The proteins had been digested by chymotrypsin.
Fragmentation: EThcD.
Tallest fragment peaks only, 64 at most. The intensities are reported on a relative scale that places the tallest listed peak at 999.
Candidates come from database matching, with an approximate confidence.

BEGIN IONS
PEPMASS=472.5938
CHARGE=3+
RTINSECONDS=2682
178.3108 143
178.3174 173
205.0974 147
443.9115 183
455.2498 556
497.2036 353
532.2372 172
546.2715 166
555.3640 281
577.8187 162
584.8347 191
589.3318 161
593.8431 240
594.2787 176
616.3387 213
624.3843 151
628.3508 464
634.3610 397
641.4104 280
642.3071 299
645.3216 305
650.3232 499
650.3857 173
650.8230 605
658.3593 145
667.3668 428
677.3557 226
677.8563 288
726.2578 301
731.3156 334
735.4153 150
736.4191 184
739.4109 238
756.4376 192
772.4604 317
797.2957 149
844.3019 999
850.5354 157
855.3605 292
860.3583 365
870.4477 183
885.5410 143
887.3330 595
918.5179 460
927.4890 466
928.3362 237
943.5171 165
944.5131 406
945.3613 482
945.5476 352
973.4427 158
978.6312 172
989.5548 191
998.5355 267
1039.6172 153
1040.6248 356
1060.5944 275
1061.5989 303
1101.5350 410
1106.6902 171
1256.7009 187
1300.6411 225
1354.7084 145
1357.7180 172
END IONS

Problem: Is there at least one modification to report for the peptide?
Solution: Negative.

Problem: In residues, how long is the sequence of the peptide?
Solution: Residues: 14.

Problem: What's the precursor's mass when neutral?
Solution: The m/z less the proton mass (1.00728), all multiplied by 3, is 1414.760 Da.

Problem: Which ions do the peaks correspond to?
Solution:
m/z 772.4604: z7
m/z 885.5410: z8 +L
m/z 1039.6172: z10 +GP
m/z 584.8347: z11++ +E
m/z 628.3508: z12++ +S
m/z 532.2372: c6
m/z 645.3216: c7 +L
m/z 927.4890: c10 +KPG
m/z 998.5355: c11 +A
m/z 577.8187: c12++ +R
m/z 634.3610: c13++ +I
m/z 1040.6248: z10+H
m/z 1256.7009: z12+H
m/z 497.2036: b6-H2O

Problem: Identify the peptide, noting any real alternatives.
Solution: SGSEGPLKPGARIF
Match confidence: 0.99